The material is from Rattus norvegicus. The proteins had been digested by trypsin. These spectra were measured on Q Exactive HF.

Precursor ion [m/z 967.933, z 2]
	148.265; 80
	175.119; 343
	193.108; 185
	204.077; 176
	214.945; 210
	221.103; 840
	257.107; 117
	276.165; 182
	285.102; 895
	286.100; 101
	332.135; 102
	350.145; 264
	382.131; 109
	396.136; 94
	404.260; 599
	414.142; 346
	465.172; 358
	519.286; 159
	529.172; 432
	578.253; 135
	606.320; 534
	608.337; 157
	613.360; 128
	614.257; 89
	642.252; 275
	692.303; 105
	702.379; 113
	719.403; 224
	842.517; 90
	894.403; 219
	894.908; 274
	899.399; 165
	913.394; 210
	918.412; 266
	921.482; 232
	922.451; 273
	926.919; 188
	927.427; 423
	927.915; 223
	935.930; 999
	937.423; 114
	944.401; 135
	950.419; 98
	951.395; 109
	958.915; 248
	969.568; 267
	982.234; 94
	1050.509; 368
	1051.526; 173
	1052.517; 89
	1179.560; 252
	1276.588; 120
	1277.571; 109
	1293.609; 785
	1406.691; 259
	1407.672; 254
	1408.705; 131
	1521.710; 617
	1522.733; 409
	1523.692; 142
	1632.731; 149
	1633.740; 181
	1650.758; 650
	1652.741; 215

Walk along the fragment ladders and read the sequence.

The precursor is at m/z 967.933, its charge is 2+, and its neutral mass is 1933.851 Da.

In the y series, reading runs from the C-terminus and begins at water plus a proton (19.018):
y1 175.119: +156.101 = R
y2 276.165: +101.046 = T
y3 404.260: +128.095 = K
y4 519.286: +115.026 = D
y5 606.320: +87.034 = S
y6 719.403: +113.083 = L/I
y 921.482: +202.079 = perhaps A + M, or T + T (order unknown)
y 1050.509: +129.027 = E
y 1179.560: +129.051 = E
y 1293.609: +114.049 = N
y 1406.691: +113.082 = L/I
y 1521.710: +115.019 = D
y 1650.758: +129.048 = E
MH+ exceeds the last y ion by 284.10, corresponding to perhaps H + M(+15.99) (order unknown)

b ladder as read from the N-terminus, with a proton (1.007) as the base:
b2 285.102: +284.095 = perhaps H + M(+15.99) (order unknown)
b3 414.142: +129.040 = E
b4 529.172: +115.030 = D
b5 642.252: +113.080 = L/I

So far the sequence reads [284.095]EDLNEE[202.079]LSDKTR, with masses in place of the unread parts. I and L are not distinguished.

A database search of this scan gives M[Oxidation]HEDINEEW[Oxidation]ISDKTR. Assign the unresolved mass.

M[Oxidation]H accounts for the 284.095 gap (calc. 284.094).
W[Oxidation] accounts for the 202.079 gap (calc. 202.074).
The peptide's calculated mass is 1933.848 Da.

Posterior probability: 90%
Assigned peaks: 175.119 -> y(1)+, 276.165 -> y(2)+, 404.260 -> y(3)+, 519.286 -> y(4)+, 606.320 -> y(5)+, 719.403 -> y(6)+, 921.482 -> y(7)+, 1050.509 -> y(8)+, 1179.560 -> y(9)+, 1293.609 -> y(10)+, 1406.691 -> y(11)+, 1521.710 -> y(12)+, 1650.758 -> y(13)+, 894.403 -> y(14)++, 285.102 -> b(2)+, 414.142 -> b(3)+, 529.172 -> b(4)+, 642.252 -> b(5)+, 702.379 -> y(6)-NH3+, 1276.588 -> y(10)-NH3+, 1632.731 -> y(13)-H2O+, 1633.740 -> y(13)-NH3+, 221.103 -> b(2)-CH4SO+, 350.145 -> b(3)-CH4SO+, 396.136 -> b(3)-H2O+, 465.172 -> b(4)-CH4SO+, 578.253 -> b(5)-CH4SO+, 257.107 -> a(2)+, 614.257 -> a(5)+, 935.930 -> p-CH4SO++, 958.915 -> p-H2O++, 382.131 -> internal HED, 894.908 -> y(14)++ isotope